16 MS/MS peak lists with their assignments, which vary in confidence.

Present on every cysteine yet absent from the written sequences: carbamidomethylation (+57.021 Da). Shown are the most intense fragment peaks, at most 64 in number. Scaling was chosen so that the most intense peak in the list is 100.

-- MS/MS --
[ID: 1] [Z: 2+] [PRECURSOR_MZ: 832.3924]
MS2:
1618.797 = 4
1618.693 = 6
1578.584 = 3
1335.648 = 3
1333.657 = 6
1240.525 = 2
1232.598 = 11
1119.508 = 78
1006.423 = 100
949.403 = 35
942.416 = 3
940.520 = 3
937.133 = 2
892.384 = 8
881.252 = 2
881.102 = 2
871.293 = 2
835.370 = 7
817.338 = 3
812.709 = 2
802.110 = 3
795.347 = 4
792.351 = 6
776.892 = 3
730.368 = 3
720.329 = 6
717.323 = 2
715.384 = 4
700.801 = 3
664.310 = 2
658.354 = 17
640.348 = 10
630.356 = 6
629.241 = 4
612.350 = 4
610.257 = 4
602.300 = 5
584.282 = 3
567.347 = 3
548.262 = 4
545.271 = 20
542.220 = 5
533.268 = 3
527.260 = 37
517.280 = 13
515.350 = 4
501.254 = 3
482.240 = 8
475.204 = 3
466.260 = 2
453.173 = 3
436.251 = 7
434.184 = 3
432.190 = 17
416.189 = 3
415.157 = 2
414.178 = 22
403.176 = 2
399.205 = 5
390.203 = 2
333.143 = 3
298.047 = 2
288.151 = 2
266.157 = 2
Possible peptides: no confident match

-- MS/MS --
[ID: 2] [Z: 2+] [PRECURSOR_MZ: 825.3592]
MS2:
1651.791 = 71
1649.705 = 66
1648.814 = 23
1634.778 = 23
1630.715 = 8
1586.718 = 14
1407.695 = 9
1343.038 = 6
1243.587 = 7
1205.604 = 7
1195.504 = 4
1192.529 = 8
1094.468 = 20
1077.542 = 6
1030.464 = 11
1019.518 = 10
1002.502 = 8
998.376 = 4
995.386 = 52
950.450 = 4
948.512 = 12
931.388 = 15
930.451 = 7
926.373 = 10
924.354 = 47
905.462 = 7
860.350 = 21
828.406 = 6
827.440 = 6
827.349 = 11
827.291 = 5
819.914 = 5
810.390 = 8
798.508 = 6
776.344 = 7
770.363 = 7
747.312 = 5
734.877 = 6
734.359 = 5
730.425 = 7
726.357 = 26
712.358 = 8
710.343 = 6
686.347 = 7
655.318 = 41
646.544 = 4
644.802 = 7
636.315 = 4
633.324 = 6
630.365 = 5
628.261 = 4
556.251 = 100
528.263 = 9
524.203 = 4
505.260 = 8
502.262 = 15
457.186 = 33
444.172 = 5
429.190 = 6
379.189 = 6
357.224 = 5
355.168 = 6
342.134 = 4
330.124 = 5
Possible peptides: no reliable match

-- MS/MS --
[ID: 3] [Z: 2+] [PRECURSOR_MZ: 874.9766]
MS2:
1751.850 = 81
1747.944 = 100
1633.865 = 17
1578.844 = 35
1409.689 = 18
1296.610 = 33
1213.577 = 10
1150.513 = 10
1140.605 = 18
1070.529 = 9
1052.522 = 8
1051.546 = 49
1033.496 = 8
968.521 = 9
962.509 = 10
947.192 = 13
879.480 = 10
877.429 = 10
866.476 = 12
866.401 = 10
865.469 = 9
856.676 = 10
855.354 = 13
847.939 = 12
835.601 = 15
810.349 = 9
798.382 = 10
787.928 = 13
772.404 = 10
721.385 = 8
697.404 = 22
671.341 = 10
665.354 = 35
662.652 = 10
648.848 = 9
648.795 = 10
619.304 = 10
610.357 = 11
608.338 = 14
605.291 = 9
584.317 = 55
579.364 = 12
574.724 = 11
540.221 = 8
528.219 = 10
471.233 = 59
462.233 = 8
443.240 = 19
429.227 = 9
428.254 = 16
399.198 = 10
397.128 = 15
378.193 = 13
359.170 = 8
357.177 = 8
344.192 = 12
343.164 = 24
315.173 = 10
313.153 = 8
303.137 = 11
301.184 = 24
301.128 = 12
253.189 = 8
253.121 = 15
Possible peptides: no peptide assigned

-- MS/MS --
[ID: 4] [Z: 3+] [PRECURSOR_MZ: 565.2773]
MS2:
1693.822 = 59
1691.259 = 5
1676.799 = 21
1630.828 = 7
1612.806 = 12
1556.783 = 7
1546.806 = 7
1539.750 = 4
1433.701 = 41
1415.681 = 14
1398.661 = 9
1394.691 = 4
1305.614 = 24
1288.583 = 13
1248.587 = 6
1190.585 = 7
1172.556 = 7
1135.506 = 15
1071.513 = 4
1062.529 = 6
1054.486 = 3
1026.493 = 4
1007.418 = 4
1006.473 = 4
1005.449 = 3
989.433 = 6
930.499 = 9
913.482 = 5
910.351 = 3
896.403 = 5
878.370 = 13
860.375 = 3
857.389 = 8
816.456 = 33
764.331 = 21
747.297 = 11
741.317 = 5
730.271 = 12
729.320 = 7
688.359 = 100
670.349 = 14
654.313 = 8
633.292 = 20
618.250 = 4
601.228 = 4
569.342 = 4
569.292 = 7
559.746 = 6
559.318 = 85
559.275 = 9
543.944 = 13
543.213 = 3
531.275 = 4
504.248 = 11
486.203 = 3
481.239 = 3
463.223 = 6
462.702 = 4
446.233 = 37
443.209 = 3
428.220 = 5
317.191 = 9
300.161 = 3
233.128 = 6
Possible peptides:
#1 M[Oxidation]LKDEMNKEIEAAR (99%)
Theoretical neutral mass: 1692.8175 Da
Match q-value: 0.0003
Ion assignments:
mz,ion
233.128,a2
300.161,y3-NH3
317.191,y3
428.220,y4-H2O
443.209,int. EIEA
446.233,y4
504.248,b4
531.275,y9++
543.944,prec-CH4SO+++
559.275,prec-H2O+++
559.318,y5
559.746,b9-NH3++
569.292,b5-CH4SO
633.292,b5
670.349,y6-H2O
688.359,y6
747.297,b6-NH3
764.331,b6
816.456,y7
860.375,b7-H2O
878.370,b7
913.482,y8-NH3
930.499,y8
989.433,b8-NH3
1006.473,b8
1071.513,b9-CH4SO
1135.506,b9
1172.556,y10-H2O
1190.585,y10
1248.587,b10
1288.583,y11-NH3
1305.614,y11
1415.681,y12-H2O
1433.701,y12
1546.806,y13
1693.822,prec

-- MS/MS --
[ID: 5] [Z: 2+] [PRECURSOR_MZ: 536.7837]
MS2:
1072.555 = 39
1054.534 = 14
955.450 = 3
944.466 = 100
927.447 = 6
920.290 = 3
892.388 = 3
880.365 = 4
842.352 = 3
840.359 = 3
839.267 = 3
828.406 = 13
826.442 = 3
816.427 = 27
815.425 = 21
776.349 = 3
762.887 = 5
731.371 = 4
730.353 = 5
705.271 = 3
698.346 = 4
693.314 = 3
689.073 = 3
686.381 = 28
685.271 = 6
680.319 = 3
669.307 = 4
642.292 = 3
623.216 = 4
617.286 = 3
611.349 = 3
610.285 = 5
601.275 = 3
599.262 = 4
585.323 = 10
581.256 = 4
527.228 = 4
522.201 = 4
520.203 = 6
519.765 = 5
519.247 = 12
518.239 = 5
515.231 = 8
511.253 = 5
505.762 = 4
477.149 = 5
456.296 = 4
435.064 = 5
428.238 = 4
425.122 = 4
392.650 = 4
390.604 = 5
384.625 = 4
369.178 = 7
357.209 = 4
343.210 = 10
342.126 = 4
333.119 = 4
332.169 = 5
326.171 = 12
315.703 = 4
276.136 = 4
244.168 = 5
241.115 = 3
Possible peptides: not identified

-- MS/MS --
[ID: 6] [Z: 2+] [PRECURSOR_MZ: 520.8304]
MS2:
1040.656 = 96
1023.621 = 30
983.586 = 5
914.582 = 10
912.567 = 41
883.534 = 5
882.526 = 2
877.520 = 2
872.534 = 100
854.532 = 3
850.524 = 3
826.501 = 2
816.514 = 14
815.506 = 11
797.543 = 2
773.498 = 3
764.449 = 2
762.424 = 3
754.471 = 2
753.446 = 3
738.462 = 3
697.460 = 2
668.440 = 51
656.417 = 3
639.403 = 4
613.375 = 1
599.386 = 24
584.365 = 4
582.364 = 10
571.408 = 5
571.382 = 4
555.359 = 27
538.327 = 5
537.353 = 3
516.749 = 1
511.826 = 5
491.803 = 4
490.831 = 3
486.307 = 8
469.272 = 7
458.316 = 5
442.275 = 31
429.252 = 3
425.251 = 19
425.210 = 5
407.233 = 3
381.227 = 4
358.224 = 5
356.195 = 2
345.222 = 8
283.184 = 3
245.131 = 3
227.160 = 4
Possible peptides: unidentified

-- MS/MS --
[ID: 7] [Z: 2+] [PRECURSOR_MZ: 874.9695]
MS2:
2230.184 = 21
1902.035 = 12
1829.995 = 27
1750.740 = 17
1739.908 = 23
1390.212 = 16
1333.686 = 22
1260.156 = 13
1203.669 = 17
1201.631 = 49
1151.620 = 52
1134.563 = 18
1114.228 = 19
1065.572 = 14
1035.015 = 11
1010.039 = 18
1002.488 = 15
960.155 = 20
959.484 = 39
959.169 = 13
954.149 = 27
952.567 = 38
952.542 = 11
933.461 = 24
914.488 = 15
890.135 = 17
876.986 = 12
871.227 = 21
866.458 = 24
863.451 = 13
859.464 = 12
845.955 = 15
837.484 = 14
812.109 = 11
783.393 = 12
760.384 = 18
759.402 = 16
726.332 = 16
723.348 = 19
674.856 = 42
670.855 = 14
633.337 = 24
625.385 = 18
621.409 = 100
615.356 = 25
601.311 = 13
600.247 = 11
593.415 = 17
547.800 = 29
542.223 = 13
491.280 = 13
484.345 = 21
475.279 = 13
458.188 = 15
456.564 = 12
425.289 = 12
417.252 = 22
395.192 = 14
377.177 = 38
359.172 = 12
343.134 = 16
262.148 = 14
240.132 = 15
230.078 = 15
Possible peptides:
#1 PTTKFELERETELR (45%)
Ion assignments:
mz,ion
417.252,y3
866.458,prec-NH3++

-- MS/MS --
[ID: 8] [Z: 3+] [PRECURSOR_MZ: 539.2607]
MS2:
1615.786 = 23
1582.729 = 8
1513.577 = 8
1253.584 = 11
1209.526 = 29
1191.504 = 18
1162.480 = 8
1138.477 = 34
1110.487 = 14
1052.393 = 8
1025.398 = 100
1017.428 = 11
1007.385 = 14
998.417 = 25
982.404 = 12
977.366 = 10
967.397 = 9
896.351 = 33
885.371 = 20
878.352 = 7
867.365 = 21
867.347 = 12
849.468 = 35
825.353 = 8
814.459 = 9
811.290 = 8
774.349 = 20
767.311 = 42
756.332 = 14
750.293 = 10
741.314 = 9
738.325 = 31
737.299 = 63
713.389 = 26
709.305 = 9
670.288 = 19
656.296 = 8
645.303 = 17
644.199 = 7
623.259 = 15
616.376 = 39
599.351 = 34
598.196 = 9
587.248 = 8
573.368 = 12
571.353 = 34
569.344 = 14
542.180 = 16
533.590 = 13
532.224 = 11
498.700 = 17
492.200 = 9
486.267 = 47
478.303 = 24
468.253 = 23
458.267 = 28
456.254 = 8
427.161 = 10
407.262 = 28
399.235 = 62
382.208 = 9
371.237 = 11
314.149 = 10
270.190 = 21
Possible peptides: unassigned

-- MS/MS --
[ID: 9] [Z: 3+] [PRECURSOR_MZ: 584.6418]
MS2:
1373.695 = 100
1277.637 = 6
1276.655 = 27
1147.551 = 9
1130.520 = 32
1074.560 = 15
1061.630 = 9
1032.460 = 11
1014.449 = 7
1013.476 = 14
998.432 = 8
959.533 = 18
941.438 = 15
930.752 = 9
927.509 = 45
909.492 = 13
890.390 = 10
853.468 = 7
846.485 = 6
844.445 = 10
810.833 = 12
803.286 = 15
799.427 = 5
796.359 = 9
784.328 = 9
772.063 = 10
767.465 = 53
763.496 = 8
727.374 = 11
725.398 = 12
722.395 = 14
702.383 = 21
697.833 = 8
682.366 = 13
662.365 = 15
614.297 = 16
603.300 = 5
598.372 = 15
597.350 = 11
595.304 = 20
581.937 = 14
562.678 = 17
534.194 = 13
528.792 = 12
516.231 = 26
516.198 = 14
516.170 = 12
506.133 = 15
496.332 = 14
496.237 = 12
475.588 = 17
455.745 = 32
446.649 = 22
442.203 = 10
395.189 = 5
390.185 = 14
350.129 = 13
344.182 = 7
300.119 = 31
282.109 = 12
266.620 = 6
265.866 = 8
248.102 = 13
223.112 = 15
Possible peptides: unassigned

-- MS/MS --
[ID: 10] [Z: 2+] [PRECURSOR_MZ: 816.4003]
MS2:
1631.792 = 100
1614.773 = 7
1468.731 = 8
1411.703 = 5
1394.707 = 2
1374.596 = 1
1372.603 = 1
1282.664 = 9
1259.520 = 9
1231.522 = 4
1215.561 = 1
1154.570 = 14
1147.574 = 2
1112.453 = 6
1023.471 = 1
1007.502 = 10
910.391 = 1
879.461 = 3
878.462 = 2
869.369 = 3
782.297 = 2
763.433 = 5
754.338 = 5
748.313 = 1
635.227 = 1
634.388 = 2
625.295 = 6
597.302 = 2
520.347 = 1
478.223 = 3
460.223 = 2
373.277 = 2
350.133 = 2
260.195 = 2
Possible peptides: unassigned

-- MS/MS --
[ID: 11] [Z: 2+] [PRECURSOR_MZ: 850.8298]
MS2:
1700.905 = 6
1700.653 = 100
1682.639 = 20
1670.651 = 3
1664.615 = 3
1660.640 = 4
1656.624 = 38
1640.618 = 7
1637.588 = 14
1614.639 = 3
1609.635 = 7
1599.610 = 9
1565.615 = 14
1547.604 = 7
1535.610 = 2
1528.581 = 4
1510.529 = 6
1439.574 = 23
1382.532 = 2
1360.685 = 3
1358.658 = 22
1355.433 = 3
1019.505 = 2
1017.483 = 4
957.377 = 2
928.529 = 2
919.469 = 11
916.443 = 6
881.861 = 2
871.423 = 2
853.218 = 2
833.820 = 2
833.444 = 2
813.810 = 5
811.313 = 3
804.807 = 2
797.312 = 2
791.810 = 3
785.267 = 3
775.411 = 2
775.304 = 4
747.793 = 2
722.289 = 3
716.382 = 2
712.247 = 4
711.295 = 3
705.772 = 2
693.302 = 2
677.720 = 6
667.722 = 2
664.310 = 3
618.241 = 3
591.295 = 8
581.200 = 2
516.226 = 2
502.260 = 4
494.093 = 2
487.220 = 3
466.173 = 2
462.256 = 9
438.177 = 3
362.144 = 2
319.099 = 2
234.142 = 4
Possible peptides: no peptide assigned

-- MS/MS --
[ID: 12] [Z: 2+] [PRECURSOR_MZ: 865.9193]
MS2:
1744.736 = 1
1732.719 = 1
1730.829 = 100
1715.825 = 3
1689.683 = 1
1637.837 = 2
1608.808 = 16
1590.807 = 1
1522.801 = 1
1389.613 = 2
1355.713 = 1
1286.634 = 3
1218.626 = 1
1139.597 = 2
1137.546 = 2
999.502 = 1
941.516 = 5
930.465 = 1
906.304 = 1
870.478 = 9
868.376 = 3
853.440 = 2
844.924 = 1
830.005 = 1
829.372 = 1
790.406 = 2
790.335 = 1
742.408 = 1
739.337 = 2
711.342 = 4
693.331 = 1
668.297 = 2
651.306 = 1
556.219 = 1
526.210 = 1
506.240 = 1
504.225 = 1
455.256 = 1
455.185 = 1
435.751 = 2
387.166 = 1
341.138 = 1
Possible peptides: unassigned

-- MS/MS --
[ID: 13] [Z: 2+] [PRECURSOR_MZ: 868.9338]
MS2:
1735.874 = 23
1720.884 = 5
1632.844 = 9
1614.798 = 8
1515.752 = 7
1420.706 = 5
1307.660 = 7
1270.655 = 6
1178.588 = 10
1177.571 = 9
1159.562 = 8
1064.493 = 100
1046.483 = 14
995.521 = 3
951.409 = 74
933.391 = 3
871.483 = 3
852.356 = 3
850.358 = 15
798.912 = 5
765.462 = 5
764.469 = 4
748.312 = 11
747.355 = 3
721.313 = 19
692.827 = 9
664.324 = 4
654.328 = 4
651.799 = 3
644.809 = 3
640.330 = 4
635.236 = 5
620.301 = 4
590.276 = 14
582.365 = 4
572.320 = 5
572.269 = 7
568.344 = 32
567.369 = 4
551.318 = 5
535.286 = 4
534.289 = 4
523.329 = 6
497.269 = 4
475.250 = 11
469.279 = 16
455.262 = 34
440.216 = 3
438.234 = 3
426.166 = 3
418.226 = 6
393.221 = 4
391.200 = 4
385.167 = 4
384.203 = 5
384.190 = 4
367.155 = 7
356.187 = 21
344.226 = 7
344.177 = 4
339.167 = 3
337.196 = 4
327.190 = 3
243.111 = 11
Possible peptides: unassigned

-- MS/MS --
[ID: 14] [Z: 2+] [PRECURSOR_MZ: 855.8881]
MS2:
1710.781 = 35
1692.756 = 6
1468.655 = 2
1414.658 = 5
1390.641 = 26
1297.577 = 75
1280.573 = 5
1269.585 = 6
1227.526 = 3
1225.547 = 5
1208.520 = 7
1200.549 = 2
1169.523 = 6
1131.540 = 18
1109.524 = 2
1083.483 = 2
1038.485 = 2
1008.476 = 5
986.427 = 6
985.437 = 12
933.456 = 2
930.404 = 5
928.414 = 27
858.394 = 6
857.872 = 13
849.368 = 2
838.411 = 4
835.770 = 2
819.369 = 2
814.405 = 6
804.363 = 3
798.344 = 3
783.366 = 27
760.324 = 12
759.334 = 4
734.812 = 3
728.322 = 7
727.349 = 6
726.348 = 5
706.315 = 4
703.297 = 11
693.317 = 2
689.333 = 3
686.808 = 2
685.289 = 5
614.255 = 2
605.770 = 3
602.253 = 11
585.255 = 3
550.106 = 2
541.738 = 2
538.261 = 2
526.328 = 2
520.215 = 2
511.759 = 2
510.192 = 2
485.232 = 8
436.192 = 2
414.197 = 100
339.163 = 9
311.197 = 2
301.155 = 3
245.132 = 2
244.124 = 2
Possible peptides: none found

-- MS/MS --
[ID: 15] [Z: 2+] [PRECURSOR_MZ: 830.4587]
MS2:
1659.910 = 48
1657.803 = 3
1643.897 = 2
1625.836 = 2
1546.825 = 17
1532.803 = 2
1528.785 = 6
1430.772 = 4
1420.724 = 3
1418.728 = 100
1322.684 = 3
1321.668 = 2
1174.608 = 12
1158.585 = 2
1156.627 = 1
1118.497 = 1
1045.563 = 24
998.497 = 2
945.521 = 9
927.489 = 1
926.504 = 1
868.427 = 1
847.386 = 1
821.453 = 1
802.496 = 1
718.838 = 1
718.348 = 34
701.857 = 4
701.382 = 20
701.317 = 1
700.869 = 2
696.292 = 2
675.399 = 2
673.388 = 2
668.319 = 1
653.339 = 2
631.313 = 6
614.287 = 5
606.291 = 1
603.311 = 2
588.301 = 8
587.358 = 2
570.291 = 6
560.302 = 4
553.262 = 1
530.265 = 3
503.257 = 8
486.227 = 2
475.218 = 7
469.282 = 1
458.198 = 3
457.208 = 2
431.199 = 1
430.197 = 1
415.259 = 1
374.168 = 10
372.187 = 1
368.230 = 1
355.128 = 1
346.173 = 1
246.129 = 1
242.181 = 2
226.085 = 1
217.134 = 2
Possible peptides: unassigned

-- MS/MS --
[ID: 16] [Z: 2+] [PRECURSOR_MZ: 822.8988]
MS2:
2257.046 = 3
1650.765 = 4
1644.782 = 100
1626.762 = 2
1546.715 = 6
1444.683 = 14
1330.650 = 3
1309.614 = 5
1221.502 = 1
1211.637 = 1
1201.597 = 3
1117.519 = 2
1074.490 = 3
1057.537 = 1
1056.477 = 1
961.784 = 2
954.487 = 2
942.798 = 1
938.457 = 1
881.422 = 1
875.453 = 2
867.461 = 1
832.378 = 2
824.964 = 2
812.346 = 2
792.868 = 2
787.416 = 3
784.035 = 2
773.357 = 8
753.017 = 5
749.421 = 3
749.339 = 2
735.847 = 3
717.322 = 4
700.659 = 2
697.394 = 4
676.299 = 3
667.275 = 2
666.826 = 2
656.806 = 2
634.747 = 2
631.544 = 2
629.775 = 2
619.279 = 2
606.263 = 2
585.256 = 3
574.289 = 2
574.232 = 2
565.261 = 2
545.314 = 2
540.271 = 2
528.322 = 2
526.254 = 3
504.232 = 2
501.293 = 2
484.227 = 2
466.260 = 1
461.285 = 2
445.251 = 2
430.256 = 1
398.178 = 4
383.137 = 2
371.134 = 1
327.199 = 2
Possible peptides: unassigned

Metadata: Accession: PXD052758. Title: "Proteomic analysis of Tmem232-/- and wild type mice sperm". Sample from Mus musculus. The proteins underwent trypsin digestion. Which instrument? timsTOF Pro. The peak lists were processed by MaxQuant, which moves fragments of known charge to their 1+ m/z.